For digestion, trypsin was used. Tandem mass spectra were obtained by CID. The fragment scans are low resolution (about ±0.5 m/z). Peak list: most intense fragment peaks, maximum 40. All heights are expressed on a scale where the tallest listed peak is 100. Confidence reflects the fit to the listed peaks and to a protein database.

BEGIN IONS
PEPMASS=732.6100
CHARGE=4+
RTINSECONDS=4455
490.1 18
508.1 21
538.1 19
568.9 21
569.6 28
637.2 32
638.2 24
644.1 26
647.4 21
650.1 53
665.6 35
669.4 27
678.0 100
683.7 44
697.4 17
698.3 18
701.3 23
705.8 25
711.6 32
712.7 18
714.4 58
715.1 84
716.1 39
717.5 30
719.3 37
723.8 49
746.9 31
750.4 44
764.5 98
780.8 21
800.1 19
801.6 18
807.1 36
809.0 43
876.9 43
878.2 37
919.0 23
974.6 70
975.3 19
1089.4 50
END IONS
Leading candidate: HPNGTQETILLNHTFN[+0.9840]ETQIEWFR as its M+1 isotope (0.30) / HPNGTQETILLN[+0.9840]HTFNETQIEWFR as its M+1 isotope (0.20)
Fragment assignments, assuming the first: y3 at 508.1, y4 at 637.2, y5 at 750.4, y6 at 878.2, y15(2+) at 975.3, b17(2+) at 974.6, b18(3+) at 683.7, b19(2+) at 1089.4, b21(3+) at 807.1, b15(3+) or y13-H2O(3+) at 568.9, b7 or b20(3+) at 764.5